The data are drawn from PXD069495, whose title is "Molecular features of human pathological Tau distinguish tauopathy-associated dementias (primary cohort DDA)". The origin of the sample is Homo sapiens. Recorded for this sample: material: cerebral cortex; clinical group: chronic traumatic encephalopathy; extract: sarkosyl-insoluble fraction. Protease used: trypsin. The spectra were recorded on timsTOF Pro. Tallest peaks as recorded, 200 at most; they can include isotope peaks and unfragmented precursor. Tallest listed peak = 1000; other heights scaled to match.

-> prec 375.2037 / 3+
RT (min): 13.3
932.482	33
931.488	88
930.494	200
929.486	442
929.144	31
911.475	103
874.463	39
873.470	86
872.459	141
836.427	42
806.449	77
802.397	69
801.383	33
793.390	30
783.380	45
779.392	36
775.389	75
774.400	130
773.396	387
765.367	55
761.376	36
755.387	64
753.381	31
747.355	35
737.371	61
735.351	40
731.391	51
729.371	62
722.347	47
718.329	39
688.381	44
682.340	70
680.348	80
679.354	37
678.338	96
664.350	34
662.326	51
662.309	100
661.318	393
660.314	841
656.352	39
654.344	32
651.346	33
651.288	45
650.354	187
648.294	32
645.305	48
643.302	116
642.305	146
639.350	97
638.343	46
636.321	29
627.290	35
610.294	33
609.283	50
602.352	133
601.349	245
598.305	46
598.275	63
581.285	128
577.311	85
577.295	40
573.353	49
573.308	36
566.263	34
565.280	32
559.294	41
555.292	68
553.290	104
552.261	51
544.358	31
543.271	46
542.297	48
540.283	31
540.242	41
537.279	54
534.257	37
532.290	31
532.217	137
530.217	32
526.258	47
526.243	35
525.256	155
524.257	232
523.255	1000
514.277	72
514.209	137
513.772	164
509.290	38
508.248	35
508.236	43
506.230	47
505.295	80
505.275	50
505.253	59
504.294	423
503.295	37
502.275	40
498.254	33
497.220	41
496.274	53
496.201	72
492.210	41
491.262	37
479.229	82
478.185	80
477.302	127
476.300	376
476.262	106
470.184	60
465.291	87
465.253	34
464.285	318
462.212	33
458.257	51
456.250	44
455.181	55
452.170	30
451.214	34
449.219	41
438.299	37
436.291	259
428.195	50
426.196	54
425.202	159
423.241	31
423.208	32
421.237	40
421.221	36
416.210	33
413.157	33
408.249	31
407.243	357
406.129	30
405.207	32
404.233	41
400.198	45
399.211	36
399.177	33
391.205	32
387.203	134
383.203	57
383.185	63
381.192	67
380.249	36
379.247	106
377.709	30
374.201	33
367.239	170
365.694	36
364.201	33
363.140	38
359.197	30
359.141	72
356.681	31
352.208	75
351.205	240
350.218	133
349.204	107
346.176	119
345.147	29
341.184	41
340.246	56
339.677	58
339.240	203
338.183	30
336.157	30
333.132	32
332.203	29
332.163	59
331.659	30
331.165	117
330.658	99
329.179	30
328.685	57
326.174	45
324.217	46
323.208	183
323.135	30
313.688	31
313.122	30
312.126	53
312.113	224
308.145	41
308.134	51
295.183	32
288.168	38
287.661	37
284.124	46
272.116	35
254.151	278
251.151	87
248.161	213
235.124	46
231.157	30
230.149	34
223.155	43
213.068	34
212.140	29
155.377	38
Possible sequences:
1. PPGVLHC[Propionamide]TTK (99%)
Formula: C49H82N14O14S | Calculated monoisotopic mass: 1122.5856 Da | Explained intensity: 51% | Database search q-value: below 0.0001 | Protein match: 2',3'-cyclic-nucleotide 3'-phosphodiesterase (CNP, P09543) | Species: Homo sapiens | Measured neutral mass: 1122.589 Da
Annotation:
- y4, 523.255
- y5, 660.314
- y8, 929.486
- internal PGVLH, 504.294
- y5 isotope, 661.318
- y6, 773.396
- internal GVLH, 407.243
- b5, 464.285
- internal PGV, 254.151
- a5, 436.291
- b6, 601.349
- b4, 351.205
- y4 isotope, 524.257
- y2, 248.161
- y8 isotope, 930.494
- a4, 323.208
- y9++, 513.772
- y4 2nd isotope, 525.256
- y5-H2O, 642.305
- y7, 872.459
- internal HC[Propionamide]TT, 514.209
- y6++, 387.203
- b6 isotope, 602.352
- internal VLH, 350.218
- y6 isotope, 774.400
- y5-H2O isotope, 643.302
- y3, 349.204
- y8-H2O, 911.475
- y5++, 330.658
- internal PGVLHC[Propionamide], 678.338
- b5 isotope, 465.291
- y7 isotope, 873.470
- internal PGVLH isotope, 505.295
- b7, 775.389
- b4 isotope, 352.208
- y9++ isotope, 514.277
- y6-H2O, 755.387
- y4-H2O, 505.253
- y5 2nd isotope, 662.326
- a6, 573.353
- y4 3rd isotope, 526.258
- y4-NH3, 506.230
- y8-H2O++, 456.250
- internal LHC[Propionamide]T, 526.243
- y2-H2O, 230.149
- y8++, 465.253
- internal HC[Propionamide]T, 413.157
- internal GVLH isotope, 408.249